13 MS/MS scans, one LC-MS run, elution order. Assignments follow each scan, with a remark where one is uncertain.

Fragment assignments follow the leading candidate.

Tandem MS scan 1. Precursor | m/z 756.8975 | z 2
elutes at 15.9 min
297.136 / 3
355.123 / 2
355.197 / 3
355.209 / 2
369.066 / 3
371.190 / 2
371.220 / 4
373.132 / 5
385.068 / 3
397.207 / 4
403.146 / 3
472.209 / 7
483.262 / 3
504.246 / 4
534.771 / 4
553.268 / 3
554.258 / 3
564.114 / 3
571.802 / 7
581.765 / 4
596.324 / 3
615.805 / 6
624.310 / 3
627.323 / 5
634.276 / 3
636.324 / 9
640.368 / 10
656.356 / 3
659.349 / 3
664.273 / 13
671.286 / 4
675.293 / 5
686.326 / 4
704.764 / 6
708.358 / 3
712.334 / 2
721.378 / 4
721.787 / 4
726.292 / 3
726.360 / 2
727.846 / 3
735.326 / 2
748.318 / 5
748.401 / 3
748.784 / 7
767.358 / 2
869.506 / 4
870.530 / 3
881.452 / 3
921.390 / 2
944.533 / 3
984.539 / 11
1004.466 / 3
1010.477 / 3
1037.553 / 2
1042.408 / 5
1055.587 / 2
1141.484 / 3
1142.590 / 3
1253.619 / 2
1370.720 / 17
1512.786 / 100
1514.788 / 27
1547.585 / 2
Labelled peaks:
- y6, 640.37
- y8 +TK, 869.51
- y9 +D, 984.54
- y10 +A, 1055.59
- y11 +S, 1142.59
- y11(2+), 571.80
- y12(2+) +E, 636.32
- y13 +V, 1370.72
- y14(2+) +A, 721.38
- b4, 371.19
- y3-18, 355.20
- y10-18, 1037.55
- y12-18, 1253.62
- y12-18(2+), 627.32
- precursor, 1512.79
- PAVE internal, 397.21
- ESAD internal, 403.15
Possible peptides: {"AAVESADTKPAVEPK": "confident, 99%"}
Precursor mass error: -1.8 ppm | Cleavages seen: 8 of 14 | Neutral mass: 1511.780 Da

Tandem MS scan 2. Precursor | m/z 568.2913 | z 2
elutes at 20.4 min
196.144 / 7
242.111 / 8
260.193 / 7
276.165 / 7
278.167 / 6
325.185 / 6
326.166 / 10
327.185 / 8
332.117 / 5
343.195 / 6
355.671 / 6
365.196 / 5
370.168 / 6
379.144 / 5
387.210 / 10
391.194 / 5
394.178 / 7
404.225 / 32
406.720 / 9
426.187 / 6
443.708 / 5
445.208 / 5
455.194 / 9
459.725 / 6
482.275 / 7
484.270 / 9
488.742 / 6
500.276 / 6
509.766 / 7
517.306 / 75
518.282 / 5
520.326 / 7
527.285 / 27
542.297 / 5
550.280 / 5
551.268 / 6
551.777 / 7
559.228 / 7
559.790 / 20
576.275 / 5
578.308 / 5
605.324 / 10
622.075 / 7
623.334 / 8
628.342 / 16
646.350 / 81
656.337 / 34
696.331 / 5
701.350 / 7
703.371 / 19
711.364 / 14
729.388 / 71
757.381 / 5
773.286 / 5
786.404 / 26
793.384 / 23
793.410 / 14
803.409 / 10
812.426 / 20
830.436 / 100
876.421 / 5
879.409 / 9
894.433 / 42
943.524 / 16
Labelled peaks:
- y2 +TR, 276.17
- y3 +Q, 404.23
- y4 +I, 517.31
- y5 +E, 646.35
- y6 +M(ox), 793.38
- y7 +T, 894.43
- b3 +QLT, 343.20
- y4-17, 500.28
- y5-18, 628.34
- y6-64, 729.39
- y7-64, 830.44
- y7-18, 876.42
- b3-18, 325.19
- b3-17, 326.17
Possible peptides: {"QLTM(ox)EIQTR": "confident, 99%"}
Precursor mass error: -2.0 ppm | Cleavages seen: 6 of 8 | Neutral mass: 1134.568 Da

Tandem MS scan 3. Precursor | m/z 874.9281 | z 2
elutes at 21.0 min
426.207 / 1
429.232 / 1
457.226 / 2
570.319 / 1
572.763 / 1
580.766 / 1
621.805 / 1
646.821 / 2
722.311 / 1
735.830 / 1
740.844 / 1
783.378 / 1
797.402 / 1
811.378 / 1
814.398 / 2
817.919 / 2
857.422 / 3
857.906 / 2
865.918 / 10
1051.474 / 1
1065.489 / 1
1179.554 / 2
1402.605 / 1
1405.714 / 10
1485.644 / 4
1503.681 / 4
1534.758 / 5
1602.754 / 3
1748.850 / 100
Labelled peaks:
- y7, 814.40
- y9 +NH, 1065.49
- y10 +N, 1179.55
- y11(2+) +I, 646.82
- y12 +I, 1405.71
- y13 +E, 1534.76
- b4, 457.23
- b5 +I, 570.32
- b13, 1503.68
- b14 +V, 1602.75
- b13-18, 1485.64
- a4, 429.23
- precursor-18(2+), 865.92
- precursor, 1748.85
Possible peptides: {"DVEIINNHDNTHTVK": "confident, 99%"}
Precursor mass error: -4.2 ppm | Cleavages seen: 8 of 14 | Neutral mass: 1747.842 Da

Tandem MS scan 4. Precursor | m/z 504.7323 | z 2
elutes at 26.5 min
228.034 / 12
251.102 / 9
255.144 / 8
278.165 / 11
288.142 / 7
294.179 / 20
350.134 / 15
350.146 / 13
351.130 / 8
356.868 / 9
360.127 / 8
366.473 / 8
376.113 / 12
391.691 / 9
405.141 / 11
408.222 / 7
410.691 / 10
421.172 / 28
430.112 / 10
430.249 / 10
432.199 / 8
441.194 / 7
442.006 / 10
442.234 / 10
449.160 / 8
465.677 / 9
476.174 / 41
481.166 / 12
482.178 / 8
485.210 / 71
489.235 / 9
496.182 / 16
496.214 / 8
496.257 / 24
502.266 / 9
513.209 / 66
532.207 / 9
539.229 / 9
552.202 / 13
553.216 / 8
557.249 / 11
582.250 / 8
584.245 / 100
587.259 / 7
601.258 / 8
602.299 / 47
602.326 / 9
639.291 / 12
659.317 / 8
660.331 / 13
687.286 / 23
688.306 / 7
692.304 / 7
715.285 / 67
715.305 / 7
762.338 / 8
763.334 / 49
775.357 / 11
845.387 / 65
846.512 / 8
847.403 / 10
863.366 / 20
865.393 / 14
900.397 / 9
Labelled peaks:
- y2 +FK, 294.18
- y4 +AM, 496.26
- y5 +Y, 659.32
- y7 +AD, 845.39
- b3 +YAD, 350.13
- b5 +YA, 584.25
- b6 +M, 715.29
- precursor-17(2+), 496.21
- ADYA internal, 421.17
Possible peptides: {"YADYAMFK": "fairly confident, 90%"}
Precursor mass error: +7.7 ppm | Cleavages seen: 5 of 7 | Neutral mass: 1007.450 Da

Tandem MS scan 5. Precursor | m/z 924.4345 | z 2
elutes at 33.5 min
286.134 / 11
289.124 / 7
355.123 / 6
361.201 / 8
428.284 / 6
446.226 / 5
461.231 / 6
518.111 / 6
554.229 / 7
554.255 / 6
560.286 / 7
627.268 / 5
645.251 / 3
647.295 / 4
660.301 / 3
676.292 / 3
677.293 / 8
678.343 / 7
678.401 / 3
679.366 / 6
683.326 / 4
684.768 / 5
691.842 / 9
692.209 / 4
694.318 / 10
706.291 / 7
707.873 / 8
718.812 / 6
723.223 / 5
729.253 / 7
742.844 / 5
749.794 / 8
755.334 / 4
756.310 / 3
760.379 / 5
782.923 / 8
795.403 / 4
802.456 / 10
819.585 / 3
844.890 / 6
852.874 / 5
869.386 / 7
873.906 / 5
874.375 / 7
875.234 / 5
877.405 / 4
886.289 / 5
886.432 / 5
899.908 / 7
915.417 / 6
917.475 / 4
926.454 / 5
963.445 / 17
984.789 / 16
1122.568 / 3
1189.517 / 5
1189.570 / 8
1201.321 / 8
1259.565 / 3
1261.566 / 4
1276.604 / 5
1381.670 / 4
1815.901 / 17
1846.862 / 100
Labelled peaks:
- y4, 446.23
- y6 +SN, 647.30
- y7 +L, 760.38
- y11, 1189.57
- y12 +S, 1276.60
- b3 +VGE, 286.13
- b9, 886.43
- y12-17, 1259.57
- y13-17(2+), 694.32
- b6-18, 554.26
- b8-18, 755.33
- b8-17, 756.31
- b9-17, 869.39
- precursor-18(2+), 915.42
Possible peptides: {"VGETGQSNLSDLSNSPDK": "fairly confident, 90%"}
Precursor mass error: -0.0 ppm | Cleavages seen: 7 of 17 | Neutral mass: 1846.854 Da

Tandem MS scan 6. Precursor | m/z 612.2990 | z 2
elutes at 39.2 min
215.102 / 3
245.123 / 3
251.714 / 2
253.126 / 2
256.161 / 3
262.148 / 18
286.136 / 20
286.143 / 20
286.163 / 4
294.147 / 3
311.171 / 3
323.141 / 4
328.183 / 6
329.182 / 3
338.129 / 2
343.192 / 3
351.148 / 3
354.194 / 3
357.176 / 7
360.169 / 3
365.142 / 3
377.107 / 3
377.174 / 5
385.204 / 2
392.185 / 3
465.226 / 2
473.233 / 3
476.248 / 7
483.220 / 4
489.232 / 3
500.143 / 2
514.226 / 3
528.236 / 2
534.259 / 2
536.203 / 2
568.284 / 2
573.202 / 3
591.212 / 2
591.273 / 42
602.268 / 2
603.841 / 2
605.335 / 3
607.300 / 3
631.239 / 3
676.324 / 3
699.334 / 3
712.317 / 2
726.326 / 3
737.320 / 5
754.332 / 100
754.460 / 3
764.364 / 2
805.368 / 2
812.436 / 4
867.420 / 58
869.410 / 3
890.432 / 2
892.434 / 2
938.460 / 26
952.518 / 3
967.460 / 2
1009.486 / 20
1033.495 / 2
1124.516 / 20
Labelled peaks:
- y2 +SR, 262.15
- y3 +D, 377.17
- y4 +V, 476.25
- y5 +D, 591.27
- y6 +Y, 754.33
- y7 +L, 867.42
- y8 +A, 938.46
- y9 +A, 1009.49
- y10 +D, 1124.52
- b2 +VD, 215.10
- b3 +A, 286.14
- b4 +A, 357.18
- y2-17, 245.12
- y6-17, 737.32
- a4, 329.18
Possible peptides: {"VDAALYDVDSR": "confident, 99%"}
Precursor mass error: +0.4 ppm | Cleavages seen: 9 of 10 | Neutral mass: 1222.583 Da

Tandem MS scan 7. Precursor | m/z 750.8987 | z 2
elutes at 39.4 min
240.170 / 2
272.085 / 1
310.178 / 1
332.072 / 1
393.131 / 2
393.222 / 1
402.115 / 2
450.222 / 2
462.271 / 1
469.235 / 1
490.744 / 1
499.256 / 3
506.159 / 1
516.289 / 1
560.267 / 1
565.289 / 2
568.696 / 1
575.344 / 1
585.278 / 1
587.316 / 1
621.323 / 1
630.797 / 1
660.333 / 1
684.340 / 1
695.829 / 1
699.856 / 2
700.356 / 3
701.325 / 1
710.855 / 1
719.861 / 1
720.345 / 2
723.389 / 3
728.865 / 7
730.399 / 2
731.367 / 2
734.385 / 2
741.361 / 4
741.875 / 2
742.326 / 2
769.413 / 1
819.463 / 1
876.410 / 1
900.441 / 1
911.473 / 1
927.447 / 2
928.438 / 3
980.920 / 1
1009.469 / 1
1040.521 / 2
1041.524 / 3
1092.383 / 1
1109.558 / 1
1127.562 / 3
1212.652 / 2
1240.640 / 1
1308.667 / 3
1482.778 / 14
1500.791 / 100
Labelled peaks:
- b4, 499.26
- b6 +NA, 684.34
- b7 +G, 741.36
- b8 +W, 927.45
- b9 +L, 1040.52
- b10 +S, 1127.56
- b11 +I, 1240.64
- b10-18, 1109.56
- a11, 1212.65
- precursor, 1500.79
- b9+i, 1041.52
Possible peptides: {"IRNDNAGWLSINK": "fairly confident, 90%"}
Precursor mass error: -1.1 ppm | Cleavages seen: 7 of 12 | Neutral mass: 1499.783 Da

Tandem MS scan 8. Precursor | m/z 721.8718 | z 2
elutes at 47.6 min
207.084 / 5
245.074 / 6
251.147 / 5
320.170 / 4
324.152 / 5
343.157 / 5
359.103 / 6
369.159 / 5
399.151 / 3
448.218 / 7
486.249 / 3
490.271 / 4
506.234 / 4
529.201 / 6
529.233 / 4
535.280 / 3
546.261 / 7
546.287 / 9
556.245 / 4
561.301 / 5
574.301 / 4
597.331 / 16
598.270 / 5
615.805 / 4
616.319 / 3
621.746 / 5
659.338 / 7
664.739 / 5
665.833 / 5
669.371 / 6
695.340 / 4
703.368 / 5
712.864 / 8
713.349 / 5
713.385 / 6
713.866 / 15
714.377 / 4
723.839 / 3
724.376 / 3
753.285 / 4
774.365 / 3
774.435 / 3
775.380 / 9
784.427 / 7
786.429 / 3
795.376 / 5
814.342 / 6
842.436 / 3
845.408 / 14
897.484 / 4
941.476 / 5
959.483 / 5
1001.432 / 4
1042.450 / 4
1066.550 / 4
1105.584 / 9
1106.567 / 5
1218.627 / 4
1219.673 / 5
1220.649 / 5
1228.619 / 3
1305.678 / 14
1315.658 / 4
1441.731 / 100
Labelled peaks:
- y4, 546.26
- y5 +I, 659.34
- y6 +D, 774.37
- y7 +A, 845.41
- y9 +FL, 1105.58
- y10 +L, 1218.63
- y11 +S, 1305.68
- b6, 669.37
- b8 +DI, 897.48
- y4-17, 529.23
- y8-17, 941.48
- b2-18, 207.08
- b3-18, 320.17
- b10-18(2+), 561.30
- precursor-18(2+), 712.86
- precursor-17(2+), 713.35
- DIN internal, 343.16
Possible peptides: {"HSLFLADINQER": "confident, 99%"}
Precursor mass error: -1.6 ppm | Cleavages seen: 7 of 11 | Neutral mass: 1441.729 Da

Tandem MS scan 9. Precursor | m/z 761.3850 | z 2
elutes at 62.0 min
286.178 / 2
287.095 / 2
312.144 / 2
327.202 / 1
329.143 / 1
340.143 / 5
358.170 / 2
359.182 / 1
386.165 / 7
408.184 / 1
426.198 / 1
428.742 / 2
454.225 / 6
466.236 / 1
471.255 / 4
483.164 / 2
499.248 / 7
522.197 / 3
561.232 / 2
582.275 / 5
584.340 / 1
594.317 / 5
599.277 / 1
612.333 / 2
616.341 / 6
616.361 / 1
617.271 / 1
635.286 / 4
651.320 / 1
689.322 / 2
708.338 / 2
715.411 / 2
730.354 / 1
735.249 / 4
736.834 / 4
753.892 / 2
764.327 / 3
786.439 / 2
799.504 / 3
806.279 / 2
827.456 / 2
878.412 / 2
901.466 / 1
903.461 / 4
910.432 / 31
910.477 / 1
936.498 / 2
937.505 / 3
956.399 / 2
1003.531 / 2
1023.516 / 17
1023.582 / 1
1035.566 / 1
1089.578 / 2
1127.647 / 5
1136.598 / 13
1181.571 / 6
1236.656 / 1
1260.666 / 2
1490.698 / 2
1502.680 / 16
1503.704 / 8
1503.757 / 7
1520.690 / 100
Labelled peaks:
- y7, 910.43
- y8 +L, 1023.52
- y9 +I, 1136.60
- b3 +GDN, 287.10
- b4 +V, 386.17
- b5 +I, 499.25
- b6 +L, 612.33
- b6-18, 594.32
- a4, 358.17
- a5, 471.26
- a6, 584.34
- NVI internal, 327.20
- DNV internal, 329.14
- PC(cam)TY internal, 522.20
- PC(cam)TYI internal, 635.29
- PC(cam)TYIE internal, 764.33
Possible peptides: {"GDNVILPC(cam)TYIEK": "fairly confident, 90%"}
Precursor mass error: +0.6 ppm | Cleavages seen: 4 of 12 | Neutral mass: 1520.755 Da

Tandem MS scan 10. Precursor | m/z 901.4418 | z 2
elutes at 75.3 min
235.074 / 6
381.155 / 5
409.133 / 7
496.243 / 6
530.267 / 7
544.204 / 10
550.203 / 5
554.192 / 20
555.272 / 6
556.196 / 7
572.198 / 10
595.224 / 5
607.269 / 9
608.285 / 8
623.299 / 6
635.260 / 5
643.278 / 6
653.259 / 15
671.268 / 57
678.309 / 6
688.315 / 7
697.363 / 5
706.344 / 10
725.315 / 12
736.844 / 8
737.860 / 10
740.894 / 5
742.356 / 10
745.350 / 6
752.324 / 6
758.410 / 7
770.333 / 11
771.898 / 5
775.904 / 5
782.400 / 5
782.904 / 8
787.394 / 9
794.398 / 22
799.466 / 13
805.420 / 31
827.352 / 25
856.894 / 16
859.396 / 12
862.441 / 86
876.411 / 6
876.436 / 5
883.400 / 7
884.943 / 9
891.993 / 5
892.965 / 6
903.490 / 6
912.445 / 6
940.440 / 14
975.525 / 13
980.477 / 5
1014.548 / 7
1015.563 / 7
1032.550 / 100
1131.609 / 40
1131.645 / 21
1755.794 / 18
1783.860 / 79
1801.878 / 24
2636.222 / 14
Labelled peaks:
- y7, 805.42
- y8 +G, 862.44
- y9 +I, 975.53
- y10 +G, 1032.55
- y11 +V, 1131.61
- y14(2+) +SYV, 740.89
- b2 +M(ox)S, 235.07
- b4 +SS, 409.13
- b5 +Y, 572.20
- b6 +V, 671.27
- b7 +V, 770.33
- b8 +G, 827.35
- b9 +I, 940.44
- y7-18, 787.39
- y10-18, 1014.55
- y15-17(2+), 775.90
- b5-18, 554.19
- b6-64, 607.27
- b6-18, 653.26
- b7-18, 752.32
- a5, 544.20
- a6, 643.28
- a9, 912.45
- precursor, 1801.88
Possible peptides: {"M(ox)SSSYVVGIGPFGDITR": "confident, 99%"}
Precursor mass error: -1.4 ppm | Cleavages seen: 9 of 16 | Neutral mass: 1800.869 Da

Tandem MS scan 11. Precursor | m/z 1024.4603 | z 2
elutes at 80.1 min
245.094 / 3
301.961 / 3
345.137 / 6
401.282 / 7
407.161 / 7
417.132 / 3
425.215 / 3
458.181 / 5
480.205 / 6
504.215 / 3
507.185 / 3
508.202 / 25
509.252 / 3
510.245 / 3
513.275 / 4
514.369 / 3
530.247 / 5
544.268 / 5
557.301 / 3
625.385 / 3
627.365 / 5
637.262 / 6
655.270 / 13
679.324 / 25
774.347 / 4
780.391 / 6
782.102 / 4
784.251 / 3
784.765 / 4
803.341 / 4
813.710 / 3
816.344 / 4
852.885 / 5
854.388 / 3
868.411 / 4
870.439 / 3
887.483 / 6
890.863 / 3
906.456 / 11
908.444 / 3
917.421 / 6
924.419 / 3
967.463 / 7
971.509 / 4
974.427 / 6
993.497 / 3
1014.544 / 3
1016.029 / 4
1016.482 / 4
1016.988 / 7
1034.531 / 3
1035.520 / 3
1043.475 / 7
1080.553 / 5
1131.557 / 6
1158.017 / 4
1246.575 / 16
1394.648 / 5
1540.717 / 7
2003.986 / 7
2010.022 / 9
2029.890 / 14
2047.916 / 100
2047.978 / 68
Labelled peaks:
- y3 +IIR, 401.28
- y4 +I, 514.37
- y7 +EED, 887.48
- y9 +ED, 1131.56
- y10 +D, 1246.58
- y12 +FF, 1540.72
- b3 +TNE, 345.14
- b4 +Y, 508.20
- b5 +F, 655.27
- b5-18, 637.26
- a4, 480.21
- precursor, 2047.92
Possible peptides: {"TNEYFFDEDEEDIIIR": "confident, 99%"}
Precursor mass error: +0.1 ppm | Cleavages seen: 8 of 15 | Neutral mass: 2046.906 Da

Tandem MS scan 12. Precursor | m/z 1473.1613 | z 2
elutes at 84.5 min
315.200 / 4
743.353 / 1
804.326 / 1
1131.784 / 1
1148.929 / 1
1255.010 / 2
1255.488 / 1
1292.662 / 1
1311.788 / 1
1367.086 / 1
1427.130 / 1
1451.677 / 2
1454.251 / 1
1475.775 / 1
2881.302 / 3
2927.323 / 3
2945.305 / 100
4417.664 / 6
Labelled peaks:
- y3 +PAK, 315.20
- y7, 743.35
- y23(2+), 1367.09
- precursor, 2945.31
Possible peptides: {"VIILNNWEM(ox)C(cam)ANM(ox)FGTFEDTPDPAK": "tentative, 60%"}
Neutral mass: 2944.308 Da

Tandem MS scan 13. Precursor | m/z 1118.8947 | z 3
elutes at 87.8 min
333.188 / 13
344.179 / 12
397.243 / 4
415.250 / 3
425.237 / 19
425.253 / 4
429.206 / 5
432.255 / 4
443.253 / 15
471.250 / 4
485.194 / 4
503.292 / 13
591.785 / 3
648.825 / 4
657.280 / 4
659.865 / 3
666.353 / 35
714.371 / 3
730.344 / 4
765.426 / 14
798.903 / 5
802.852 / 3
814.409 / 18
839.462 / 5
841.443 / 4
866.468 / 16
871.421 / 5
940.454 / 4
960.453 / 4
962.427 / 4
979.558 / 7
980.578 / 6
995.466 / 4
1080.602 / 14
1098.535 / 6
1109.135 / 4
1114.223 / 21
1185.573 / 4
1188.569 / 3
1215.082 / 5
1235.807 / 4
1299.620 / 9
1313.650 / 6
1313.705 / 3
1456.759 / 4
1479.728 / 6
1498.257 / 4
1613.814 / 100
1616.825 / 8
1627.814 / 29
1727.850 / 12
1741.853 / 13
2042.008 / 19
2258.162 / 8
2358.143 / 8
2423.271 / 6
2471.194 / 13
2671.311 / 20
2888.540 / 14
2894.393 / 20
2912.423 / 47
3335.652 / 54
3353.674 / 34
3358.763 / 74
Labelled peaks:
- y3 +TGR, 333.19
- y4 +V, 432.26
- y5 +A, 503.29
- y6 +Y, 666.35
- y7 +V, 765.43
- y8 +T, 866.47
- y9 +I, 979.56
- y10 +T, 1080.60
- y15, 1613.81
- y16 +N, 1727.85
- y19 +SNL, 2042.01
- y25, 2671.31
- y28 +PGS, 2912.42
- b3 +ELT, 344.18
- b4 +V, 443.25
- b13, 1313.65
- b16 +SNL, 1627.81
- b17 +N, 1741.85
- y15-17(2+), 798.90
- y28-18, 2894.39
- b4-18, 425.24
- b24-18, 2471.19
- SNLN internal, 429.21
Possible peptides: {"ELTVPGSQSEATISNLNPGTDYTITVYAVTGR": "fairly confident, 90%"}
Precursor mass error: -0.1 ppm | Cleavages seen: 14 of 31 | Neutral mass: 3353.662 Da

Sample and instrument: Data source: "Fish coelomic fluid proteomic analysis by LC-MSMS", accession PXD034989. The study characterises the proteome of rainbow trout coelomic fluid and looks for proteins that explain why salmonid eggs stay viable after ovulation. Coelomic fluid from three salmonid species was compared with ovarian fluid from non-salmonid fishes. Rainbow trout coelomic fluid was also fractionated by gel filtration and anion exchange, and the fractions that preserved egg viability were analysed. Digested with trypsin. Spectra from timsTOF Pro.